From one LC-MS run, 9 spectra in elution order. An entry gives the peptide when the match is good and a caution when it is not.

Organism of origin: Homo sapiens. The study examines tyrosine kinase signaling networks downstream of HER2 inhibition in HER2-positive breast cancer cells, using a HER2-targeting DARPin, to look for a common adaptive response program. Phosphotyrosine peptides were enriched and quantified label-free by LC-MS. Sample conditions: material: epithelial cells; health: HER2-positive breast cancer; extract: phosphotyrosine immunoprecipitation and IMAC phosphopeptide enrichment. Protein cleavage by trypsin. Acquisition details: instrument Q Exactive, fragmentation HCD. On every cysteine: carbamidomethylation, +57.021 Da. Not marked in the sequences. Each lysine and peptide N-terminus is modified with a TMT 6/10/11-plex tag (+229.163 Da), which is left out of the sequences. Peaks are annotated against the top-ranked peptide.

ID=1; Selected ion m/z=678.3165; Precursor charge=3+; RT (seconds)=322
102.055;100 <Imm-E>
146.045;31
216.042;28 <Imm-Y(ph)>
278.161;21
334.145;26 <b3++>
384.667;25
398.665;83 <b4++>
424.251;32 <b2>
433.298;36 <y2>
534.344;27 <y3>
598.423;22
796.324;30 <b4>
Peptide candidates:
#1 GHY(+79.97)EVTGSDDETGK (prob. 0.90)
Matched intensity: 79%; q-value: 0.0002; Precursor neutral mass: 2031.928 Da; Order taken from the database: G1-H2, V5-E11, G13-K14

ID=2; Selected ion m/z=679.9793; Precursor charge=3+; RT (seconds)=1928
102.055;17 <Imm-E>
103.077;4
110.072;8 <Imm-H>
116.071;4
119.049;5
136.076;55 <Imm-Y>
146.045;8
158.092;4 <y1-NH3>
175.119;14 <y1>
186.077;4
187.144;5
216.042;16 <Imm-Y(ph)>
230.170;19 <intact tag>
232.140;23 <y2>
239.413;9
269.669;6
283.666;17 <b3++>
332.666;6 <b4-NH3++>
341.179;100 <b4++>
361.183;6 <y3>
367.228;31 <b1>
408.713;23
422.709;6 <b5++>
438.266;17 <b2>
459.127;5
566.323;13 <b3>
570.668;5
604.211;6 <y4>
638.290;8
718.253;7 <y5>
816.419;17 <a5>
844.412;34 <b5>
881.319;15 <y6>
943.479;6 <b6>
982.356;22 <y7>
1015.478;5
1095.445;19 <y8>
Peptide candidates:
#1 HAQDYVLTYNY(+79.97)EGR (prob. 0.90)
#2 HAQDYVLTY(+79.97)NYEGR (prob. 0.10)
Matched intensity: 84%; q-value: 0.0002; Precursor neutral mass: 2036.916 Da; Order taken from the database: none

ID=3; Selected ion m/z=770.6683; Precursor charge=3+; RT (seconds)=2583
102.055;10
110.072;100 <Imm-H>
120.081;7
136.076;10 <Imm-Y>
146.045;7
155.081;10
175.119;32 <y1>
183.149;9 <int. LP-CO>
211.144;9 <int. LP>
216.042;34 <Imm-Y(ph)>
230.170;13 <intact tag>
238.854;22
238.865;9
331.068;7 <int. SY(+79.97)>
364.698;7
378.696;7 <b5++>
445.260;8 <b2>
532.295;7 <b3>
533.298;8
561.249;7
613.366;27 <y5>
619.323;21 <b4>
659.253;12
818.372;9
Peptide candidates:
#1 SQSSHSY(+79.97)DDS(+79.97)TLPLIDR (prob. 0.30)
#2 SQSSHSY(+79.97)DDST(+79.97)LPLIDR (prob. 0.20)
#3 SQSSHSYDDS(+79.97)T(+79.97)LPLIDR (prob. 0.15)
#4 SQSSHS(+79.97)Y(+79.97)DDSTLPLIDR (prob. 0.10)
Precursor neutral mass: 2308.983 Da

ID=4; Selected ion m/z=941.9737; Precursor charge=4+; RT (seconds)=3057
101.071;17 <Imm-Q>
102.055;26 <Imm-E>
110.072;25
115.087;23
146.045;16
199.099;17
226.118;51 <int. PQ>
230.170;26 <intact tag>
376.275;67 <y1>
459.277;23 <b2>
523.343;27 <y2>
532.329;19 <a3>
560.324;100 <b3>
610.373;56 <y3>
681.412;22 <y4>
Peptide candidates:
#1 TQTPPVS(+79.97)PAPQPTEERLPSSPVYEDAASFK (prob. 0.35)
#2 TQTPPVSPAPQPTEERLPSSPVY(+79.97)EDAASFK (prob. 0.10)
#3 TQTPPVSPAPQPTEERLPSS(+79.97)PVYEDAASFK (prob. 0.05)
Precursor neutral mass: 3763.866 Da

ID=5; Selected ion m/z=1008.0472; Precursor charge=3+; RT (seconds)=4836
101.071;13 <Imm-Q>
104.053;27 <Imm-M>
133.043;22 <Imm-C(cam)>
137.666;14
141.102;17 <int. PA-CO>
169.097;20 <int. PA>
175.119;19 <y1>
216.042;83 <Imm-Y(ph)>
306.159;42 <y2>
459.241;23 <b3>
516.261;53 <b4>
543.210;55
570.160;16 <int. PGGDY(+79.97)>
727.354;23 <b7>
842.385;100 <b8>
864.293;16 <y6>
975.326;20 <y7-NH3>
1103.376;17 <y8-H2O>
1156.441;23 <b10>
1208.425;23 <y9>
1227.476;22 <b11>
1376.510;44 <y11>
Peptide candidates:
#1 DGGGPGGDY(+79.97)AAMGACPASEQGY(+79.97)EEMR (prob. 0.90)
Matched intensity: 90%; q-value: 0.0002; Precursor neutral mass: 3021.120 Da; Order taken from the database: D1-G3, P5-G7, Y9-A10, M12-C15, P16-A17, S18-Q20, G21-E24

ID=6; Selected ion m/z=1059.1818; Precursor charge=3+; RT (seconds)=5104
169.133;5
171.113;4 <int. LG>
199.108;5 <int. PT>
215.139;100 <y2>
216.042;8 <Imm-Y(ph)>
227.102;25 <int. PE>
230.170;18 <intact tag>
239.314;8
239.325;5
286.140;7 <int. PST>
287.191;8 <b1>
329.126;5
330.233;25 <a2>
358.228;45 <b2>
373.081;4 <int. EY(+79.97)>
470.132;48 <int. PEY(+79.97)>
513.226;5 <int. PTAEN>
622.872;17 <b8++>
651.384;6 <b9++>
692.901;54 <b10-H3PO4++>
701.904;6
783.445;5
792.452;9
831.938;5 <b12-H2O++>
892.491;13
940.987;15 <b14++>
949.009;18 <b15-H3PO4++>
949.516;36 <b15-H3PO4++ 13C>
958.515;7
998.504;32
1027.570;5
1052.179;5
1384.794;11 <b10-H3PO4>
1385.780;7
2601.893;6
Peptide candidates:
#1 GAPPSTFKGT(+79.97)PTAENPEY(+79.97)LGLDVPV (prob. 0.80)
#2 GAPPSTFKGTPT(+79.97)AENPEY(+79.97)LGLDVPV (prob. 0.05)
Precursor neutral mass: 3174.524 Da

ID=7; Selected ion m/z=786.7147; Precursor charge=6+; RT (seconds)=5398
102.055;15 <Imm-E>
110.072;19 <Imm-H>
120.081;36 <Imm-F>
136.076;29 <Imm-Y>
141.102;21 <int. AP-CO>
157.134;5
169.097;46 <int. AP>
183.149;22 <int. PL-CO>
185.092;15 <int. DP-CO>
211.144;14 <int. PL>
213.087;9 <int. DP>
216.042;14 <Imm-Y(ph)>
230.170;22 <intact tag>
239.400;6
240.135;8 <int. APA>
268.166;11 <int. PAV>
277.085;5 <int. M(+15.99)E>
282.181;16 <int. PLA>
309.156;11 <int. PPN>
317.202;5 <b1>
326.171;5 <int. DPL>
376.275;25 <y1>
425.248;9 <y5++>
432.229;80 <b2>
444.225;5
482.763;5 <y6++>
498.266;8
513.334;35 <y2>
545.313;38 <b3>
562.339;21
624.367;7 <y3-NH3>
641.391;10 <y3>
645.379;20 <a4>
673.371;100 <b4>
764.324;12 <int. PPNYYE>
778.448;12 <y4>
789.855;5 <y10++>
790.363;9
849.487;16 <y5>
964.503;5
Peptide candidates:
#1 SDLQPPNYYEVM(+15.99)EFDPLAPAVTTEAIY(+79.97)EEIDAHQHK (prob. 0.30)
#2 SDLQPPNY(+79.97)YEVM(+15.99)EFDPLAPAVTTEAIYEEIDAHQHK (prob. 0.30)
#3 SDLQPPNYY(+79.97)EVM(+15.99)EFDPLAPAVTTEAIYEEIDAHQHK (prob. 0.20)
Precursor neutral mass: 4714.245 Da

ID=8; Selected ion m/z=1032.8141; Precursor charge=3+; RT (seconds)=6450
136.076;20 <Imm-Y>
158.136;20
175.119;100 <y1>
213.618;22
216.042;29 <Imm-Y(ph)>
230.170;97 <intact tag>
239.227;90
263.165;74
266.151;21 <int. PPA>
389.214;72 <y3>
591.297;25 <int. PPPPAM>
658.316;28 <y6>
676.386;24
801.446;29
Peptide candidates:
#1 TPPPPAMIPMGPAYNGYPGGY(+79.97)PGDVDR (prob. 0.15)
#2 TPPPPAMIPMGPAY(+79.97)NGYPGGYPGDVDR (prob. 0.15)
#3 TPPPPAMIPMGPAYNGY(+79.97)PGGYPGDVDR (prob. 0.15)
#4 T(+79.97)PPPPAMIPMGPAYNGYPGGYPGDVDR (prob. 0.10)
Precursor neutral mass: 3095.420 Da

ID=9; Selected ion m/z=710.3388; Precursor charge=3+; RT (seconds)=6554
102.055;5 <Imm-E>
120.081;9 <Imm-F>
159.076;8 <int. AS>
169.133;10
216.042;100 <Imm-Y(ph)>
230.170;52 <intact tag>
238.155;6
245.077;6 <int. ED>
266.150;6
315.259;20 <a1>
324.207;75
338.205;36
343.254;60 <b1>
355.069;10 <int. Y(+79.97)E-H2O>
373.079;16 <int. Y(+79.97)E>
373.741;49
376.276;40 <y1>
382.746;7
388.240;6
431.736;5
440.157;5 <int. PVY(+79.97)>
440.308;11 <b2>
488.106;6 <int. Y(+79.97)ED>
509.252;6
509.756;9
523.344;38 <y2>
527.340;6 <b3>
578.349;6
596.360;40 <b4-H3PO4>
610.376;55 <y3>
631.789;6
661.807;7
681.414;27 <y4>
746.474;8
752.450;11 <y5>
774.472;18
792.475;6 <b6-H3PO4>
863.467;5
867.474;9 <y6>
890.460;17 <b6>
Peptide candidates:
#1 LPSS(+79.97)PVY(+79.97)EDAASFK (prob. 0.98)
Matched intensity: 68%; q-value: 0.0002; Precursor neutral mass: 2127.995 Da; Order taken from the database: S4-V6, Y7-E8